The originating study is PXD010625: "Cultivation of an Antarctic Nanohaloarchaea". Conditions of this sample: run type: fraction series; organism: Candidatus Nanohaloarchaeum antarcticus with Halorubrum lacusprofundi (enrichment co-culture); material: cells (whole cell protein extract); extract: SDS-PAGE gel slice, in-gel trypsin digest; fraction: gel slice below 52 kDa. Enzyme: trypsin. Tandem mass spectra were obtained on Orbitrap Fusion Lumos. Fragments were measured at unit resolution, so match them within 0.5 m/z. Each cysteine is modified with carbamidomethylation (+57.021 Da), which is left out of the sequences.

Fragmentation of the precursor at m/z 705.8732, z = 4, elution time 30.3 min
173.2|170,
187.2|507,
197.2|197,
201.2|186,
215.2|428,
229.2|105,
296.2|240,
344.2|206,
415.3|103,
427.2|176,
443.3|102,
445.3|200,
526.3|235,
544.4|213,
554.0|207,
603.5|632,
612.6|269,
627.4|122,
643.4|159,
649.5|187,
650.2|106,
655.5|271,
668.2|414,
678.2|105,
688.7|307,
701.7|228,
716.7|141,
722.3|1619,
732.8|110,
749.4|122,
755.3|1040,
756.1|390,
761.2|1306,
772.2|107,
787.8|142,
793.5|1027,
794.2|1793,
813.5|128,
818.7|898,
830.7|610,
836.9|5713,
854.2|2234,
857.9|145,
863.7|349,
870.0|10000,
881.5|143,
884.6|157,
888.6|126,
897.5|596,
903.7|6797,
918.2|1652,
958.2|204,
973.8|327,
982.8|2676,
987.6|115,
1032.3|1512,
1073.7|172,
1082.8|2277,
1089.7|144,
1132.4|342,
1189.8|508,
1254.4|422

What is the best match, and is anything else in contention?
{"ITVEDVTVEKADGEEVPRPIPASNVR": 0.99}

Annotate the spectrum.
y10++	554.0
y11++	603.5
y12++	668.2
y14++	761.2
y15++	818.7
y16++	854.2
y17++	918.2
y17+++	612.6
y18++	982.8
y18+++	655.5
y19++	1032.3
y19+++	688.7
y20++	1082.8
y20+++	722.3
y21++	1132.4
y21+++	755.3
y22++	1189.8
y22+++	793.5
y23++	1254.4
y23+++	836.9
b2	215.2
b3-H2O	296.2
a2	187.2

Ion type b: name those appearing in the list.
b2.

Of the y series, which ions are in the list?
y10, y11, y12, y14, y15, y16, y17, y18, y19, y20, y21, y22 and y23.

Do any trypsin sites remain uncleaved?
The count is 1, after K10.